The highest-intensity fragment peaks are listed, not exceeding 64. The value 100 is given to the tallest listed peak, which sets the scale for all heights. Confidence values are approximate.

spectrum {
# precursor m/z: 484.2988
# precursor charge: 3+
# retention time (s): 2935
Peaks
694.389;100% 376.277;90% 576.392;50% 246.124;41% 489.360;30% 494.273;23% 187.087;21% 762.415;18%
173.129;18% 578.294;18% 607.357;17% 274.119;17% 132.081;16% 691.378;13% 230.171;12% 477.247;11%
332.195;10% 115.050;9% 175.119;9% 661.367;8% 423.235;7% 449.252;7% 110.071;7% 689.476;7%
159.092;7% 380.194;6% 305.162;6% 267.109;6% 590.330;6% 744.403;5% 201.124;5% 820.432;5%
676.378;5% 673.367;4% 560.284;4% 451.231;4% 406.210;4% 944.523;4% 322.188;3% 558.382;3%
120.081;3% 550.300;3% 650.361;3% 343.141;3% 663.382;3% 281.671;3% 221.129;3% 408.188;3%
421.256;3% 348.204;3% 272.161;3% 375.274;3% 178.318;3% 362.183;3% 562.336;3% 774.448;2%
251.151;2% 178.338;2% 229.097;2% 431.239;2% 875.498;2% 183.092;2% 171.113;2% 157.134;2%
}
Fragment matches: imm(H) 110.071, a_2 171.113, intact tag 230.171, int. ALS 272.161, int. PLH 348.204, int. LHE-H2O 362.183, y_1 376.277, int. LHE 380.194, a_4 421.256, b_4-H2O 431.239, b_4 449.252, int. HEIA 451.231, int. PLHE 477.247, y_2 489.360, a_5 550.300, y_3-H2O 558.382, b_5-H2O 560.284, y_3 576.392, b_5 578.294, int. PLHEI 590.330, int. PLHEIA 661.367, a_6 663.382, b_6-H2O 673.367, y_4 689.476, b_6 691.378, b_7-H2O 744.403, b_7 762.415, b_8 875.498, b_9-H2O 944.523
Candidate: TPLHEIALSIK(+229.16)
Chance of being right: 0.99
Calculated mass: 1449.8758 Da; Explained intensity: 47%; Bond coverage: 7 of 10; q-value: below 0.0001; Protein's organism: Homo sapiens; Observed mass: 1449.875 Da; Order not shown by the fragments: T1-H4

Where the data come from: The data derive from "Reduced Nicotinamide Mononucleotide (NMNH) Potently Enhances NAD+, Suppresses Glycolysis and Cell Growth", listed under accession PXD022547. The sample originates from Homo sapiens. Sample conditions: material: cultured cells. The protease used was trypsin. The mass spectrometer used was Orbitrap Fusion Lumos, with HCD as the fragmentation method.